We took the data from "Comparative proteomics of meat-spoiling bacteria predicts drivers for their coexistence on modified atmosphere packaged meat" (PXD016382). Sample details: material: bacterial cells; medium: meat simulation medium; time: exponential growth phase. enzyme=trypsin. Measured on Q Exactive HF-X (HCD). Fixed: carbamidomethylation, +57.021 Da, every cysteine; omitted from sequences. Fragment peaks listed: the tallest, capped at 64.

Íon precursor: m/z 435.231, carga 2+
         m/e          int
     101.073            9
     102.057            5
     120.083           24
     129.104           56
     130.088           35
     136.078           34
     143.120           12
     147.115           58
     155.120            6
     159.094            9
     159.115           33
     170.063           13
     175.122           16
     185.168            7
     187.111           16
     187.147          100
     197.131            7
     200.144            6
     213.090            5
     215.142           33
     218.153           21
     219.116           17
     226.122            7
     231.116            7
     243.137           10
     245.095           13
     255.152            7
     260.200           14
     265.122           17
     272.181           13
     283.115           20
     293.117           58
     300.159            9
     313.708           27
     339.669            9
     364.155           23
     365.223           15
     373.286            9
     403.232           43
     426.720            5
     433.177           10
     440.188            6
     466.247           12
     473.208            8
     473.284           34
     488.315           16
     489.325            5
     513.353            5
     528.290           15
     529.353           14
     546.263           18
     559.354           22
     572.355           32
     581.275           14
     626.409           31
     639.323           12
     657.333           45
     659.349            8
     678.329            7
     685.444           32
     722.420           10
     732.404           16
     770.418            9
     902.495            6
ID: M(ox)YADLLK (98%)
Share of listed intensity explained: 30%
Fragment matches: 147.12 y_1 | 260.20 y_2 | 373.29 y_3 | 488.32 y_4 | 559.35 y_5 | 722.42 y_6 | 129.10 y_1-18 | 130.09 y_1-17 | 433.18 b_4-64 | 546.26 b_5-64 | 659.35 b_6-64 | 283.12 a_2 | 403.23 precursor-64(2+) | 426.72 precursor-17(2+) | 136.08 imm(Y)